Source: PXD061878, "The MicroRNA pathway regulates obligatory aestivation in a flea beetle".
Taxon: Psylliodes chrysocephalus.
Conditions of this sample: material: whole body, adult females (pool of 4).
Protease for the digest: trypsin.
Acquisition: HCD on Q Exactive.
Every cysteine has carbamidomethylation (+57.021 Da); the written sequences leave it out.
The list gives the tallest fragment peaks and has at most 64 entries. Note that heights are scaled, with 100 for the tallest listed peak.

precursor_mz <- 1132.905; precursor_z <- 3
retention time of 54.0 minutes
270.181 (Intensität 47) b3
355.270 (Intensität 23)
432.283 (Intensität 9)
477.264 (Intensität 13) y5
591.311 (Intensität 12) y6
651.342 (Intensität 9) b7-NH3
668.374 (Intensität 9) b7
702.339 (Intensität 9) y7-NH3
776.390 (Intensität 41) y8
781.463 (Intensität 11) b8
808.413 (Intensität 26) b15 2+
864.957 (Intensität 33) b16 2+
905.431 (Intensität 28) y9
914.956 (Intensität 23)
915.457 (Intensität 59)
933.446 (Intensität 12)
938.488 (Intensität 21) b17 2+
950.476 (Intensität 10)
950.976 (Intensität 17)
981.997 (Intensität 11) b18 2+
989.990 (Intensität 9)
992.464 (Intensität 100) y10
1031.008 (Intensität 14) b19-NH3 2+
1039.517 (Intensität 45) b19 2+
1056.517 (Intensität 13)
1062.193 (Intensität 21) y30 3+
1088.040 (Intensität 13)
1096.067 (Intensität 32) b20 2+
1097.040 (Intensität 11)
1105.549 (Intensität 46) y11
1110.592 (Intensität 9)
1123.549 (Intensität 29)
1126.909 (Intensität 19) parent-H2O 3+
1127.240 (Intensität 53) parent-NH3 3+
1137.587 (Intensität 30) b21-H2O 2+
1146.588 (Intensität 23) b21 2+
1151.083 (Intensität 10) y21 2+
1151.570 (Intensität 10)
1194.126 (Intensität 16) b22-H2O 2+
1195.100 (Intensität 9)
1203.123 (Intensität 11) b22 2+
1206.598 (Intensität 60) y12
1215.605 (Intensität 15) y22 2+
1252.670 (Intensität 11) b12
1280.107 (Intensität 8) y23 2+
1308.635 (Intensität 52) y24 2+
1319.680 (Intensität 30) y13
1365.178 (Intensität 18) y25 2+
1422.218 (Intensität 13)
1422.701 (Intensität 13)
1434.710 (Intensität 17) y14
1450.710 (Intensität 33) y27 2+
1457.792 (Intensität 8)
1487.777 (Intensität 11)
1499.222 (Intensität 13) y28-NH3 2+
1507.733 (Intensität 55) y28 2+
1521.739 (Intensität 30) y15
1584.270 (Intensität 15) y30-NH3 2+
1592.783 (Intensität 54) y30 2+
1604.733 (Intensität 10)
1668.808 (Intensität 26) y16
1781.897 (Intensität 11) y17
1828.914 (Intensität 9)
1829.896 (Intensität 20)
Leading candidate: VIGLNGNIGEERPHEIFSDLTISEGQNSGSVK
Conf.: 99%
Other candidates: nothing close
Elemental formula: C145H234N42O52
Calculated mass: 3395.6957 Da
Share of listed intensity explained: 77%
Cleavages seen: 22 of 31
From protein: Apolipophorin (PSYICH_LOCUS3168, A0A9P0CET2)
Location: 1139-1170
Species: Psylliodes chrysocephalus
Neutral mass: 3395.693 Da